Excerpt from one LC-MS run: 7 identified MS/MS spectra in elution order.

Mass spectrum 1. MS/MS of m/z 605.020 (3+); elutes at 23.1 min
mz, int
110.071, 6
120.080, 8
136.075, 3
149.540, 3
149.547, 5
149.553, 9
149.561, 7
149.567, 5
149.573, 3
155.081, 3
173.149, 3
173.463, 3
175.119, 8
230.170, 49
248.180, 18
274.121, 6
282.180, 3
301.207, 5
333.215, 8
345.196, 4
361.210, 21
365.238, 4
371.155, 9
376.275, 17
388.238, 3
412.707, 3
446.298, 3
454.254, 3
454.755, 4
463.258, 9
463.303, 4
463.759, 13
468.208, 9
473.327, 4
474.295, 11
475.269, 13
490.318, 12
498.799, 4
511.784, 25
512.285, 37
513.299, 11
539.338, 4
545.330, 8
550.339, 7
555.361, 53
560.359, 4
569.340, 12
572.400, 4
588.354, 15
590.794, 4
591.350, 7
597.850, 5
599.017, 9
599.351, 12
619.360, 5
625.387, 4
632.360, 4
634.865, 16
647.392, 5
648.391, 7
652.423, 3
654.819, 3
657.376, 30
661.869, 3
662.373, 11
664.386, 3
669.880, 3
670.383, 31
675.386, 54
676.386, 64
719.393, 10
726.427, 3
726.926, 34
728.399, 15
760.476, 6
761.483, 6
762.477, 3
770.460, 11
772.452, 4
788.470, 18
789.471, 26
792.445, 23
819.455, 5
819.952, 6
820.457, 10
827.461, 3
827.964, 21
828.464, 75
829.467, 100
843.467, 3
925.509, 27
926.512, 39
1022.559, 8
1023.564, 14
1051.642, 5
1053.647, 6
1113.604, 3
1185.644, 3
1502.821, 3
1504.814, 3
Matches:
#1 [+229.1629]-SASLSLPPGTDPAVIR picked at isotope +3: 90%
Modified residues: a TMT 6/10/11-plex tag on the N-terminus; Calculated monoisotopic mass: 1809.0199 Da; Cleavages seen: 9 of 15; Taxon: Chaetomium thermophilum; Residues the ladder does not order: S1-A2, P8-T10, P12-I15
Fragment assignments:
m/z 175.12: y1 +R
m/z 555.36: y5
m/z 670.38: y6 +D
m/z 925.51: y9 +PGT
m/z 463.26: y9²⁺
m/z 1022.56: y10 +P
m/z 511.78: y10²⁺
m/z 388.24: b2 +[+229.1629]-SA
m/z 475.27: b3 +S
m/z 588.35: b4 +L
m/z 675.39: b5 +S
m/z 788.47: b6 +L
m/z 454.25: y9-H2O²⁺
m/z 657.38: b5-H2O
m/z 770.46: b6-H2O
m/z 1504.81: b14-H2O
m/z 560.36: a4
m/z 647.39: a5
m/z 760.48: a6
m/z 371.16: internal-PGTD
m/z 468.21: internal-PPGTD
m/z 230.17: tag ion
m/z 454.76: y9-H2O²⁺ M+1
m/z 463.76: y9²⁺ M+1
m/z 512.29: y10²⁺ M+1
m/z 648.39: a5 M+1
m/z 676.39: b5 M+1
m/z 761.48: a6 M+1
m/z 789.47: b6 M+1
m/z 926.51: y9 M+1
m/z 1023.56: y10 M+1

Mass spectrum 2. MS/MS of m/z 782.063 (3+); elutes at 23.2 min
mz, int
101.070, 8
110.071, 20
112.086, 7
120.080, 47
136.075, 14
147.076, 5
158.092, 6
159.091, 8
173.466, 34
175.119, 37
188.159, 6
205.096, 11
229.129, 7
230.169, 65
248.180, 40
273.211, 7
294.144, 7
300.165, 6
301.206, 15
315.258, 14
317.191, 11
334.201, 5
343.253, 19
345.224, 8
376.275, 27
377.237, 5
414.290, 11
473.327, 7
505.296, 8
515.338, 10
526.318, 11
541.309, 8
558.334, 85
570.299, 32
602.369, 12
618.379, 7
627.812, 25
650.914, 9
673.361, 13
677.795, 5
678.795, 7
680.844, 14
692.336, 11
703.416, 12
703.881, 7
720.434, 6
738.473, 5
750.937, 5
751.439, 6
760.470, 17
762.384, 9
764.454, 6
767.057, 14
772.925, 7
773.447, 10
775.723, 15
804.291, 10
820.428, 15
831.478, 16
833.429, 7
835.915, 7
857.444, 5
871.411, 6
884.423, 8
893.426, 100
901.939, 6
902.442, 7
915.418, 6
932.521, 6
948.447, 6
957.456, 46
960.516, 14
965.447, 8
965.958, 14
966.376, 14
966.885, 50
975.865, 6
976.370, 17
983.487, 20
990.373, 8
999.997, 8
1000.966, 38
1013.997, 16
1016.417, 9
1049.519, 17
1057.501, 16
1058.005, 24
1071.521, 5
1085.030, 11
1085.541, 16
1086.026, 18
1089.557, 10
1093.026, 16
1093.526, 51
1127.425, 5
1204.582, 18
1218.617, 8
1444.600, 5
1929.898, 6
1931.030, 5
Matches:
#1 [+229.1629]-LATSTQEEDRYFDQIAAR picked at isotope +1: 99%
Modified residues: a TMT 6/10/11-plex tag on the N-terminus; Calculated monoisotopic mass: 2342.1705 Da; Cleavages seen: 17 of 17; Taxon: Chaetomium thermophilum; Residues the ladder does not order: none
Fragment assignments:
m/z 175.12: y1 +R
m/z 317.19: y3 +AA
m/z 558.33: y5 +QI
m/z 673.36: y6 +D
m/z 820.43: y7 +F
m/z 983.49: y8 +Y
m/z 570.30: y9²⁺ +R
m/z 627.81: y10²⁺ +D
m/z 692.34: y11²⁺ +E
m/z 871.41: y14²⁺ +TQE
m/z 1929.90: y16 +TS
m/z 965.45: y16²⁺
m/z 1000.97: y17²⁺ +A
m/z 343.25: b1 +[+229.1629]-L
m/z 414.29: b2 +A
m/z 515.34: b3 +T
m/z 602.37: b4 +S
m/z 703.42: b5 +T
m/z 831.48: b6 +Q
m/z 960.52: b7 +E
m/z 1089.56: b8 +E
m/z 1204.58: b9 +D
m/z 680.84: b10²⁺ +R
m/z 762.38: b11²⁺ +Y
m/z 835.92: b12²⁺ +F
m/z 893.43: b13²⁺ +D
m/z 957.46: b14²⁺ +Q
m/z 1014.00: b15²⁺ +I
m/z 1049.52: b16²⁺ +A
m/z 1085.03: b17²⁺ +A
m/z 158.09: y1-NH3
m/z 229.13: y2-NH3
m/z 300.17: y3-NH3
m/z 541.31: y5-NH3
m/z 884.42: b13-H2O²⁺
m/z 948.45: b14-H2O²⁺
m/z 315.26: a1
m/z 932.52: a7
m/z 775.72: precursor-H2O³⁺
m/z 101.07: imm. Q
m/z 112.09: imm. R-NH3
m/z 120.08: imm. F
m/z 136.08: imm. Y
m/z 230.17: tag ion
m/z 1085.54: b17²⁺ M+1

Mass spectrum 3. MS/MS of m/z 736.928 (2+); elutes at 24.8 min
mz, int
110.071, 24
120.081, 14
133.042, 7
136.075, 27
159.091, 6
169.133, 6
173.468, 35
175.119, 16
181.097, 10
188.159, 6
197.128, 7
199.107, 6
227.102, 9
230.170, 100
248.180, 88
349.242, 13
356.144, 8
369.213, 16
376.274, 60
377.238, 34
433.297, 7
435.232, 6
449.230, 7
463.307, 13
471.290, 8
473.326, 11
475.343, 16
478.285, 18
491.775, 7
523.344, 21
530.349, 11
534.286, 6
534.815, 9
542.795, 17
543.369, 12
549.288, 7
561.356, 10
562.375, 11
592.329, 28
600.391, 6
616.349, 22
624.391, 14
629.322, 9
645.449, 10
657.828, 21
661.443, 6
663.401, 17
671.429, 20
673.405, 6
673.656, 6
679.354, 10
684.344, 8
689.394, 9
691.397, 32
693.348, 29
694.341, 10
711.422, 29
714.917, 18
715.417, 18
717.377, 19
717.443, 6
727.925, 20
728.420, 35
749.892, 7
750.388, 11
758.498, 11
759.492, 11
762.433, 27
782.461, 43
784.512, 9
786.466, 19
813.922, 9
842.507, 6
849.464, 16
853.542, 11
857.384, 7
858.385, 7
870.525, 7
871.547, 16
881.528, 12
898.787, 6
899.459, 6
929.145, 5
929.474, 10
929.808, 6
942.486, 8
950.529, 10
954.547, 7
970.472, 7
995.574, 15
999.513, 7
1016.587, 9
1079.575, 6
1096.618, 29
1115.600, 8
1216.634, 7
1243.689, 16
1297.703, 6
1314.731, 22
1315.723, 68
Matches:
#1 [+229.1629]-FTNVASTFK[+229.1629]: 99%
Modified residues: a TMT 6/10/11-plex tag on the N-terminus and a TMT 6/10/11-plex tag on K9; Calculated monoisotopic mass: 1471.8441 Da; Cleavages seen: 8 of 8; Taxon: Chaetomium thermophilum; Residues the ladder does not order: none
Fragment assignments:
m/z 376.27: y1 +K[+229.1629]
m/z 523.34: y2 +F
m/z 624.39: y3 +T
m/z 711.42: y4 +S
m/z 782.46: y5 +A
m/z 881.53: y6 +V
m/z 995.57: y7 +N
m/z 1096.62: y8 +T
m/z 377.24: b1 +[+229.1629]-F
m/z 478.29: b2 +T
m/z 592.33: b3 +N
m/z 691.40: b4 +V
m/z 762.43: b5 +A
m/z 849.46: b6 +S
m/z 1079.58: b8-H2O
m/z 349.24: a1
m/z 663.40: a4
m/z 727.93: precursor-H2O²⁺
m/z 728.42: precursor-NH3²⁺
m/z 120.08: imm. F
m/z 230.17: tag ion

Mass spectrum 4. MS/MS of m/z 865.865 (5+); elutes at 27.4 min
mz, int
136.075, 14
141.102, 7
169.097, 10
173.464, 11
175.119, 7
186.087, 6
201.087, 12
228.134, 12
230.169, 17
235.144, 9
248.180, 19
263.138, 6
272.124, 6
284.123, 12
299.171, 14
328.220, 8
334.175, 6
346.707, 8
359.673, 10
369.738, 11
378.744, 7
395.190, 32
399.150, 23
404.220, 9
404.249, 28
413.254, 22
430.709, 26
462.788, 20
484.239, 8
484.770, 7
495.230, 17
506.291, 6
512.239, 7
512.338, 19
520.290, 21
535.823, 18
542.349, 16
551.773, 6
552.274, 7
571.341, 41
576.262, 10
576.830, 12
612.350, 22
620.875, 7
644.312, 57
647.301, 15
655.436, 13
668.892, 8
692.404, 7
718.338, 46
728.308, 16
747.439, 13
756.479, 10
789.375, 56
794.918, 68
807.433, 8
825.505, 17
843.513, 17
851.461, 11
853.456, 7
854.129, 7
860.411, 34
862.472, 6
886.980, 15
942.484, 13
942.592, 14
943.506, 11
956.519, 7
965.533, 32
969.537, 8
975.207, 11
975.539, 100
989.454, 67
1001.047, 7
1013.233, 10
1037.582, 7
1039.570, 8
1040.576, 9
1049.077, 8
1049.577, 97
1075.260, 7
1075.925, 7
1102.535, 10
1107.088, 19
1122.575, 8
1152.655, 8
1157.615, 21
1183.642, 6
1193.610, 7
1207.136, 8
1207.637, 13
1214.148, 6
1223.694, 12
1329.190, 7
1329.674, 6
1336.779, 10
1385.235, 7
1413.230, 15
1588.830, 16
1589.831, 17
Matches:
#1 [+229.1629]-AC[+57.0215]DAAAAELNALPGK[+229.1629]PSSGQAIAIPANLASLDDC[+57.0215]K[+229.1629]R picked at isotope +1: 98%
Modified residues: a TMT 6/10/11-plex tag on the N-terminus, carbamidomethylation on C2, a TMT 6/10/11-plex tag on K15, carbamidomethylation on C34 and a TMT 6/10/11-plex tag on K35; Calculated monoisotopic mass: 4323.2924 Da; Cleavages seen: 18 of 35; Taxon: Chaetomium thermophilum; Residues the ladder does not order: A1-D3, N10-A11, P13-K15, P16-I22, P25-L28, S30-D32, C34-K35
Fragment assignments:
m/z 175.12: y1 +R
m/z 692.40: y3 +C[+57.0215]K[+229.1629]
m/z 346.71: y3²⁺
m/z 807.43: y4 +D
m/z 404.22: y4²⁺
m/z 1122.58: y7 +SLD
m/z 1193.61: y8 +A
m/z 1588.83: y12
m/z 794.92: y12²⁺
m/z 851.46: y13²⁺ +I
m/z 886.98: y14²⁺ +A
m/z 1207.14: y21²⁺
m/z 975.54: y24³⁺ +PGK[+229.1629]
m/z 1013.23: y25³⁺ +L
m/z 576.26: b3 +[+229.1629]-AC[+57.0215]D
m/z 647.30: b4 +A
m/z 718.34: b5 +A
m/z 789.38: b6 +A
m/z 860.41: b7 +A
m/z 989.45: b8 +E
m/z 1102.54: b9 +L
m/z 956.52: b15²⁺
m/z 272.12: internal-AAE
m/z 299.17: internal-LNA
m/z 512.34: internal-PGK[+229.1629]
m/z 542.35: internal-K[+229.1629]PS
m/z 230.17: tag ion
m/z 1207.64: y21²⁺ M+1
m/z 1589.83: y12 M+1

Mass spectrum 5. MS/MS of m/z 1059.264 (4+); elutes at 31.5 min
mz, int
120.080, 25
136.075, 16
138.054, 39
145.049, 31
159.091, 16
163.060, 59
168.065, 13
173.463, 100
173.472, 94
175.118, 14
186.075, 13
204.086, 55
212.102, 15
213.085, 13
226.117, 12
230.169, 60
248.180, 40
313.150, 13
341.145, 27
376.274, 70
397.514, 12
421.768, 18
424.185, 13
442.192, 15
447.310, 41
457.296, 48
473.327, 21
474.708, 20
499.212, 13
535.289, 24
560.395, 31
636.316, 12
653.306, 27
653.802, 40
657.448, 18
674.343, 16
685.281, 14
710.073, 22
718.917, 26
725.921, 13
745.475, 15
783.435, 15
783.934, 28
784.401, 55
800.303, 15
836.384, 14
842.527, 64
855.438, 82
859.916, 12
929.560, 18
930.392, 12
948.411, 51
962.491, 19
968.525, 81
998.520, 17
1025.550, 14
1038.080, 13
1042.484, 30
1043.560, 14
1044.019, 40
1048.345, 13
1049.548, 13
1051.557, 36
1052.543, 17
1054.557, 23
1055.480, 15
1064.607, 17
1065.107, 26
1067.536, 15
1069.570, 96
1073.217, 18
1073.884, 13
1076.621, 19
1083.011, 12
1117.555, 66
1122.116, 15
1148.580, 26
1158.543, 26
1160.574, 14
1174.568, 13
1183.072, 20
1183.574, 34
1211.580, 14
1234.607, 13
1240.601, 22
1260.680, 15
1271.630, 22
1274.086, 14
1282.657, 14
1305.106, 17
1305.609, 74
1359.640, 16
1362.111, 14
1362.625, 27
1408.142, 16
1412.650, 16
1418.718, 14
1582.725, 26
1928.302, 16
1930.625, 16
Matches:
#1 [+229.1629]-LNPDDALTPDQTNEDMFYNEDDRFAFSPGQLAK[+229.1629] picked at isotope +1: 85%
Modified residues: a TMT 6/10/11-plex tag on the N-terminus and a TMT 6/10/11-plex tag on K33; Calculated monoisotopic mass: 4232.0050 Da; Cleavages seen: 20 of 32; Taxon: Chaetomium thermophilum; Residues the ladder does not order: L1-N2, P3-D5, P9-Q11, T12-N13, E14-D15, N19-D21, R23-A25, G29-Q30
Fragment assignments:
m/z 376.27: y1 +K[+229.1629]
m/z 447.31: y2 +A
m/z 560.40: y3 +L
m/z 745.48: y5 +GQ
m/z 842.53: y6 +P
m/z 421.77: y6²⁺
m/z 929.56: y7 +S
m/z 1076.62: y8 +F
m/z 725.92: y11²⁺ +RFA
m/z 783.44: y12²⁺ +D
m/z 962.49: y15²⁺ +NED
m/z 1044.02: y16²⁺ +Y
m/z 1117.56: y17²⁺ +F
m/z 1183.07: y18²⁺ +M
m/z 1305.11: y20²⁺ +ED
m/z 1412.65: y22²⁺ +TN
m/z 1582.73: y25²⁺ +PDQ
m/z 1055.48: y25³⁺
m/z 457.30: b2 +[+229.1629]-LN
m/z 784.40: b5 +PDD
m/z 855.44: b6 +A
m/z 968.53: b7 +L
m/z 1069.57: b8 +T
m/z 1174.57: y18-NH3²⁺
m/z 1051.56: b8-H2O
m/z 1052.54: b8-NH3
m/z 341.15: internal-PDQ
m/z 442.19: internal-TPDQ
m/z 685.28: internal-PDQTNE
m/z 120.08: imm. F
m/z 136.08: imm. Y
m/z 230.17: tag ion
m/z 783.93: y12²⁺ M+1
m/z 1183.57: y18²⁺ M+1
m/z 1305.61: y20²⁺ M+1

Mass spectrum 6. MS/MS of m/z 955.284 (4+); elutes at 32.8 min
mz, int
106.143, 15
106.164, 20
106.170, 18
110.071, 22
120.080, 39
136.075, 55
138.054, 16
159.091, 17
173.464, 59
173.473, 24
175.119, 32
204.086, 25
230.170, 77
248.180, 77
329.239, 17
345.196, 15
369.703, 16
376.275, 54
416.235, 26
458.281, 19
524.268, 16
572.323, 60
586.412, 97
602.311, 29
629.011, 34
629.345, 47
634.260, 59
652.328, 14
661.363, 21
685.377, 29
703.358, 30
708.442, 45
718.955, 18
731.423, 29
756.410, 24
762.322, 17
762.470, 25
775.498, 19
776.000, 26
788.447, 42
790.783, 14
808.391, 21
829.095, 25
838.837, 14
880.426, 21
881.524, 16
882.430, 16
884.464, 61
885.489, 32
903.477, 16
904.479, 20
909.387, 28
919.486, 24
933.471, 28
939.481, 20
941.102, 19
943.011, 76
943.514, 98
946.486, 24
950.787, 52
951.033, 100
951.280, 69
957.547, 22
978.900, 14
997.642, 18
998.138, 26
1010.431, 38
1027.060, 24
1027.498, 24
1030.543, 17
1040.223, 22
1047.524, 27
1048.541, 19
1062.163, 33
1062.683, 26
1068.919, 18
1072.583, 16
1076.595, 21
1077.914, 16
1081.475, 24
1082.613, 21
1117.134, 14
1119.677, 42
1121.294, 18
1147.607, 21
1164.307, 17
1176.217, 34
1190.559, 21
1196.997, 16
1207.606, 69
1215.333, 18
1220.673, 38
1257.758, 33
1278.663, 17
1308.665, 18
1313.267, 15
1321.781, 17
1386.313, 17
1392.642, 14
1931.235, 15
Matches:
#1 [+229.1629]-VENPSQYQQYLDELK[+229.1629]PLREELSIPLK[+229.1629] picked at isotope +1: 95%
Modified residues: a TMT 6/10/11-plex tag on the N-terminus, a TMT 6/10/11-plex tag on K15 and a TMT 6/10/11-plex tag on K26; Calculated monoisotopic mass: 3816.1282 Da; Cleavages seen: 17 of 25; Taxon: Chaetomium thermophilum; Residues the ladder does not order: P4-S5, P16-S22, P24-L25
Fragment assignments:
m/z 376.28: y1 +K[+229.1629]
m/z 586.41: y3 +PL
m/z 762.47: y11²⁺
m/z 941.10: y12²⁺ +K[+229.1629]
m/z 997.64: y13²⁺ +L
m/z 1062.16: y14²⁺ +E
m/z 708.44: y14³⁺
m/z 1119.68: y15²⁺ +D
m/z 1176.22: y16²⁺ +L
m/z 1257.76: y17²⁺ +Y
m/z 838.84: y17³⁺
m/z 1321.78: y18²⁺ +Q
m/z 881.52: y18³⁺
m/z 1082.61: y23³⁺
m/z 329.24: b1 +[+229.1629]-V
m/z 458.28: b2 +E
m/z 572.32: b3 +N
m/z 756.41: b5 +PS
m/z 884.46: b6 +Q
m/z 1047.52: b7 +Y
m/z 1147.61: b15²⁺
m/z 1040.22: b22³⁺
m/z 1077.91: b23³⁺ +I
m/z 1313.27: y18-NH3²⁺
m/z 950.79: precursor-NH3⁴⁺
m/z 136.08: imm. Y
m/z 230.17: tag ion
m/z 951.03: precursor-NH3⁴⁺ M+1
m/z 951.28: precursor-NH3⁴⁺ M+2
m/z 998.14: y13²⁺ M+1

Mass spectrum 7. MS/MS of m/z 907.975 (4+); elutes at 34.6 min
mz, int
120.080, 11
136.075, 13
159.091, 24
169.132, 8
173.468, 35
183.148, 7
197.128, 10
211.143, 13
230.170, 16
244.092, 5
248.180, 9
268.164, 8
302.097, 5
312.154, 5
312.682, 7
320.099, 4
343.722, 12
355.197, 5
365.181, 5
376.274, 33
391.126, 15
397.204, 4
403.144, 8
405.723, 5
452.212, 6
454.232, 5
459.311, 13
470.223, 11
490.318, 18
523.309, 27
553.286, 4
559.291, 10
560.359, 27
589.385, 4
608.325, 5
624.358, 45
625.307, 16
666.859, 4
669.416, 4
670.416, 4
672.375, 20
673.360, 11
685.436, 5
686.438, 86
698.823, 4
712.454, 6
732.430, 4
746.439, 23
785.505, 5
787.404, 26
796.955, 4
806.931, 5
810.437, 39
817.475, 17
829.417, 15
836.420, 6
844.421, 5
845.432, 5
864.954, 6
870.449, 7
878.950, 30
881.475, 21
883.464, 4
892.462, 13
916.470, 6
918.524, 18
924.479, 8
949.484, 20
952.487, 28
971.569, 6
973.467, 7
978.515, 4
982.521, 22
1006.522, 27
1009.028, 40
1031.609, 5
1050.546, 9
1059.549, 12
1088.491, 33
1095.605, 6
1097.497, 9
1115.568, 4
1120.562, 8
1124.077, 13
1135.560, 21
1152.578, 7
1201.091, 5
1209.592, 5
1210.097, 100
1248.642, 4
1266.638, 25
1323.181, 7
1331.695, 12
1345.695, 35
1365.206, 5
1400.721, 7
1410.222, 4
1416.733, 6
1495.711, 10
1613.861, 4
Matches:
#1 [+229.1629]-EAEIN[+0.9840]GEDPDK[+229.1629]VFLTEGDILTAWTM[+15.9949]K[+229.1629] picked at isotope +2: 90%
Modified residues: a TMT 6/10/11-plex tag on the N-terminus, deamidation on N5, a TMT 6/10/11-plex tag on K11, oxidation on M25 and a TMT 6/10/11-plex tag on K26; Calculated monoisotopic mass: 3625.8682 Da; Cleavages seen: 21 of 25; Taxon: Chaetomium thermophilum; Residues the ladder does not order: E1-E3, P9-K11
Fragment assignments:
m/z 376.27: y1 +K[+229.1629]
m/z 523.31: y2 +M[+15.9949]
m/z 624.36: y3 +T
m/z 312.68: y3²⁺
m/z 810.44: y4 +W
m/z 405.72: y4²⁺
m/z 881.48: y5 +A
m/z 982.52: y6 +T
m/z 1095.61: y7 +L
m/z 559.29: b3 +[+229.1629]-EAE
m/z 672.38: b4 +I
m/z 787.40: b5 +N[+0.9840]
m/z 844.42: b6 +G
m/z 973.47: b7 +E
m/z 1088.49: b8 +D
m/z 829.42: b11²⁺ +PDK[+229.1629]
m/z 878.95: b12²⁺ +V
m/z 952.49: b13²⁺ +F
m/z 1009.03: b14²⁺ +L
m/z 1059.55: b15²⁺ +T
m/z 1124.08: b16²⁺ +E
m/z 1152.58: b17²⁺ +G
m/z 1210.10: b18²⁺ +D
m/z 1266.64: b19²⁺ +I
m/z 1323.18: b20²⁺ +L
m/z 459.31: y2-CH4SO
m/z 560.36: y3-CH4SO
m/z 746.44: y4-CH4SO
m/z 817.48: y5-CH4SO
m/z 918.52: y6-CH4SO
m/z 1031.61: y7-CH4SO
m/z 1050.55: b15-H2O²⁺
m/z 1115.57: b16-NH3²⁺
m/z 1201.09: b18-H2O²⁺
m/z 1400.72: b22-NH3²⁺
m/z 302.10: internal-N[+0.9840]GE
m/z 403.14: internal-TEGD
m/z 669.42: internal-PDK[+229.1629]V
m/z 120.08: imm. F
m/z 159.09: imm. W
m/z 230.17: tag ion
m/z 670.42: internal-PDK[+229.1629]V M+1
m/z 845.43: b6 M+1

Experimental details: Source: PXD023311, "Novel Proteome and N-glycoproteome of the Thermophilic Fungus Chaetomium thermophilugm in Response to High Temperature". Sampled organism(s): Thermochaetoides thermophila. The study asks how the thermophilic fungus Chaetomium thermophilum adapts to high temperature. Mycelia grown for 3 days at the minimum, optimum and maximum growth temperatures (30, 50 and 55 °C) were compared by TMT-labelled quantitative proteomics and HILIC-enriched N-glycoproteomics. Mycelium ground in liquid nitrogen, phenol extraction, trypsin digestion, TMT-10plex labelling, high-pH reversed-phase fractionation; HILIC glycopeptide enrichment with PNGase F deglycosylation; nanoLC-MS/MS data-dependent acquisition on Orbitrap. Sample details: strain: CGMCC 3.17990; material: mycelium; medium: CCM medium; time: 3 days growth; temperature: 30, 50 and 55 °C mixed in one TMT set; fraction: 10. Digestion: trypsin. The instrument was Q Exactive Plus, and the fragmentation method was HCD.